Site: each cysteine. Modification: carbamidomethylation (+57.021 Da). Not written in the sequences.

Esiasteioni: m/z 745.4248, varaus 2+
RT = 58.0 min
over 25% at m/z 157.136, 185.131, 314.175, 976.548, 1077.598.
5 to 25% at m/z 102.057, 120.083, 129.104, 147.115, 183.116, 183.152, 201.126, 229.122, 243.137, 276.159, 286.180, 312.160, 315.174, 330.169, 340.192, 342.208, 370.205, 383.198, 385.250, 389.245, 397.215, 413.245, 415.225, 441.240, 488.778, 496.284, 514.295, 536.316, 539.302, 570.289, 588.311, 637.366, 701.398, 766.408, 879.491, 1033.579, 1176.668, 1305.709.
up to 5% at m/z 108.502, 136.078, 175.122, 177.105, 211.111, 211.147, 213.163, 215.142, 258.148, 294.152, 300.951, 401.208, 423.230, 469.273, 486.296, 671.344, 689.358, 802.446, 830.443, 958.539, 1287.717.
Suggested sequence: ALEVTPIETFIEK
Reliability: 99%
Modifications: none | Formula: C69H112N14O22 | Calculated monoisotopic mass: 1488.8076 Da | Bonds covered: 11 of 12 | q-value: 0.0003 | Measured neutral mass: 1488.835 Da | Residues whose order the peaks leave open: A1-L2
Fragment assignments:
102.057	E immonium
120.083	F immonium
129.104	y1-H2O
147.115	y1
157.136	a2
183.116	int VT-H2O
183.152	int PI-CO
185.131	b2
201.126	int VT
211.111	int EV-H2O
211.147	int PI
215.142	int LE-CO
229.122	int EV
243.137	int LE
258.148	y2-H2O
276.159	y2
286.180	a3
312.160	int EVT-H2O
314.175	b3
330.169	int EVT
340.192	int PIE
342.208	int LEV
385.250	a4
389.245	y3
413.245	b4
441.240	int TPIE
486.296	a5
488.778	y8 2+
496.284	b5-H2O
514.295	b5
536.316	y4
539.302	y9 2+
588.311	int PIETF
637.366	y5
701.398	int PIETFI
766.408	y6
879.491	y7
958.539	y8-H2O
976.548	y8
1077.598	y9
1176.668	y10
1305.709	y11

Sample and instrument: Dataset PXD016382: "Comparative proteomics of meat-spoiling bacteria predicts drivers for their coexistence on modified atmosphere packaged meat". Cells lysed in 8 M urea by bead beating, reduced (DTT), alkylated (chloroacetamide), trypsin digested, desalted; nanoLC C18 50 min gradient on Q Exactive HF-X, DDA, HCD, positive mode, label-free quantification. Conditions of this sample: material: bacterial cells; medium: meat simulation medium; time: exponential growth phase. Digest: trypsin. Spectra were acquired by HCD fragmentation; the instrument was Q Exactive HF-X.